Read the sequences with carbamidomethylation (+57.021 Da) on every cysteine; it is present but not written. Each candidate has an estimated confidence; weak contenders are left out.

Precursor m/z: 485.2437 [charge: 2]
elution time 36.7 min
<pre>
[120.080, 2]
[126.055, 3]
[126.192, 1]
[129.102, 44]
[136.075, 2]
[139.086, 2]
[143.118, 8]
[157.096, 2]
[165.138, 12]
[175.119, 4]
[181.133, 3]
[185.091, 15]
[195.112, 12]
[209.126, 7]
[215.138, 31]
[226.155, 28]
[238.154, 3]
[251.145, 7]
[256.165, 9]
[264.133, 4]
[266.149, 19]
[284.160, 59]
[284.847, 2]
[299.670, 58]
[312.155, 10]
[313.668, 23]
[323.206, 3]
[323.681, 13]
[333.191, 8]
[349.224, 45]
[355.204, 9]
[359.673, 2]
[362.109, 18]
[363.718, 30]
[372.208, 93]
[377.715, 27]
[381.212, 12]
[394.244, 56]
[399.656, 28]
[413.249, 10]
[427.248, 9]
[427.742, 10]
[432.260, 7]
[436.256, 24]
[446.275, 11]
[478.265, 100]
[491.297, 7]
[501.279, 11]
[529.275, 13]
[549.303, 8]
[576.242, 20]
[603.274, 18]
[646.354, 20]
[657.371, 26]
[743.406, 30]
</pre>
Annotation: y2 +PV at 215.138, y5 +PPS(+79.97) at 576.242, b2 +KP at 226.155, b3 +P at 323.206, b4 +A at 394.244, b5 +P at 491.297, y3-H3PO4 at 284.160, y4-H3PO4 at 381.212, y5-H3PO4 at 478.265, y6-H3PO4 at 549.303, y7-H3PO4 at 646.354, y8-H3PO4 at 743.406, b2-NH3 at 209.126, b7-H3PO4 at 657.371, b8-H3PO4^2 at 377.715, precursor-H3PO4^2 at 436.256, internal PP at 195.112, internal PPA at 266.149, internal PPS(+79.97) at 362.109
Rank 1: KPPAPPS(+79.97)PV, 99%
Mods: phosphorylation on S7
Precursor error: -0.4 ppm
Share of listed intensity explained: 49%
Backbone bonds with an ion: 5 of 8
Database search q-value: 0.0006
Order not shown by the fragments: K1-P2, P6-S7, P8-V9

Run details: Material from Homo sapiens was analysed. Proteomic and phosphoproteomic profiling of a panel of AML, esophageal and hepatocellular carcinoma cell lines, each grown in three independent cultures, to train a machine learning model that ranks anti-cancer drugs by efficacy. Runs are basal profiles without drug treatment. Enzymatic digestion was performed using trypsin. MS instrument: Q Exactive Plus.